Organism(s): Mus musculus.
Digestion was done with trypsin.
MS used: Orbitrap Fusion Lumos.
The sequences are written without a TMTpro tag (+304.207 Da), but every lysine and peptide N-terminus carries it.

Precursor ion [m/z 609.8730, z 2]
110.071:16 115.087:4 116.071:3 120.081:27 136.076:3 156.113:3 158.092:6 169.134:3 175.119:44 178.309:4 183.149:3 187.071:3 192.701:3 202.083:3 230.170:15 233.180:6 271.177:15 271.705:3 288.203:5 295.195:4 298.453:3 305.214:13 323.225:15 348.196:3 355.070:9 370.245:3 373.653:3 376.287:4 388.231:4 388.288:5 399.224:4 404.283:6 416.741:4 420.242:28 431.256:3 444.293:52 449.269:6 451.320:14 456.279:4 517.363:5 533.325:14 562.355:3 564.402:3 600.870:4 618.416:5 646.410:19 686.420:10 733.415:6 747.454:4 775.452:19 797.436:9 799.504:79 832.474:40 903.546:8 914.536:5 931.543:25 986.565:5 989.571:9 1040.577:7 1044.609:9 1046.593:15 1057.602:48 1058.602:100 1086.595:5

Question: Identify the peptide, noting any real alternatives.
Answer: DILEGVLR
Match confidence: 99%

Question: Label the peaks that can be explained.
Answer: 799.504 -> y7+ | 444.293 -> y4+ | 175.119 -> y1+ | 832.474 -> b5+ | 420.242 -> b1+ | 931.543 -> b6+ | 646.410 -> b3+ | 775.452 -> b4+ | 271.177 -> y2-NH3+ | 533.325 -> b2+ | 305.214 -> intact tag | 686.420 -> y6+ | 903.546 -> a6+ | 158.092 -> y1-NH3+ | 288.203 -> y2+ | 618.416 -> a3+ | 747.454 -> a4+ | 399.224 -> internal LEGV | 600.870 -> p-H2O++ | 187.071 -> internal EG | 370.245 -> y3-NH3+

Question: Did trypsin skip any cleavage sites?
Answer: There are none.

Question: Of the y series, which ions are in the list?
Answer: y1, y2, y4, y6 and y7.

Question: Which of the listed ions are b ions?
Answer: b1, b2, b3, b4, b5 and b6.

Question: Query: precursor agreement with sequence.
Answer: The m/z calculates to 609.8725, so the error is +0.8 ppm.